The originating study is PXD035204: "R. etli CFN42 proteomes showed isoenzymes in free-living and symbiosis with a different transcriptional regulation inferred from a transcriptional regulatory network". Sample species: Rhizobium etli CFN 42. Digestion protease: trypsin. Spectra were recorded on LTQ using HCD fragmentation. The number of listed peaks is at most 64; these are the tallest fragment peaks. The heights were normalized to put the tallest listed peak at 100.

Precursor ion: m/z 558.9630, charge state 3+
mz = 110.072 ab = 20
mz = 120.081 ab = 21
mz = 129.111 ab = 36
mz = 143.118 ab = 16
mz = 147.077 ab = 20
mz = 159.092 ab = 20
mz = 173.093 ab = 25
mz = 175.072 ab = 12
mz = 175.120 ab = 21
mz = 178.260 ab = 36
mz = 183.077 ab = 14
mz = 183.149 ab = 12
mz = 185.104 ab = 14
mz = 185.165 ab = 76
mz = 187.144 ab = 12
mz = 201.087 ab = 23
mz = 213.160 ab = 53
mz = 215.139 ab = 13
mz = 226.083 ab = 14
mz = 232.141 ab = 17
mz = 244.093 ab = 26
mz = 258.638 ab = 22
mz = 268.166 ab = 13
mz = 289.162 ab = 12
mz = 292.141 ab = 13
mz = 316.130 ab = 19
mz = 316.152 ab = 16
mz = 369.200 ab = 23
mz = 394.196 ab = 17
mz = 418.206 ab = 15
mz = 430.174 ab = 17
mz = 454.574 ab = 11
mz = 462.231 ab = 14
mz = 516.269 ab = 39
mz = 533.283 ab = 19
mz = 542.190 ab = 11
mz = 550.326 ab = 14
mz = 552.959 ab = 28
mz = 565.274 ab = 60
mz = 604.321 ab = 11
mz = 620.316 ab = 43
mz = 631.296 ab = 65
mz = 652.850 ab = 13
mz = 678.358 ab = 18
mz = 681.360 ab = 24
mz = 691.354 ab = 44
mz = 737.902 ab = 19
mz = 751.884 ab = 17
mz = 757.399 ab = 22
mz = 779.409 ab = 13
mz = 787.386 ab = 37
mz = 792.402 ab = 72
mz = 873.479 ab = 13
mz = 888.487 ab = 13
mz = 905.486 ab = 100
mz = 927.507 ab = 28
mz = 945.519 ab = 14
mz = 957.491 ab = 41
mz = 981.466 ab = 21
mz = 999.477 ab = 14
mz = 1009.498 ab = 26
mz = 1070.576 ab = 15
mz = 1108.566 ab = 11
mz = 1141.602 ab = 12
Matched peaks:
- y5, 631.296
- y9, 957.491
- y4, 516.269
- y7, 787.386
- b10-H2O, 927.507
- p-H2O+++, 552.959
- a2, 173.093
- y13++, 681.360
- y3, 369.200
- b2, 201.087
- b8-H2O, 757.399
- y4++, 258.638
- immonium F, 120.081
- y1, 175.120
- immonium H, 110.072
- y14++, 737.902
- y2, 232.141
- y7++, 394.196
- y5++, 316.152
- y10, 1070.576
- b2-H2O, 183.077
- y3++, 185.104
- b10, 945.519
- internal IGP, 268.166
- y12++, 652.850
- internal GPH, 292.141
- b9, 888.487
- b12-H2O, 1141.602
- y11++, 604.321
- y13+++, 454.574
Putative IDs:
1. EAIGPHIGIGVDFHGR: almost certain
Mods: none
Monoisotopic mass: 1673.8638 Da
Cleavages seen: 13 of 15
From protein: Galactonate dehydratase protein (dgoA, Q2K3Y4)
Protein positions: 172-187
Observed mass: 1673.867 Da
Residues whose order the peaks leave open: E1-A2, G8-I9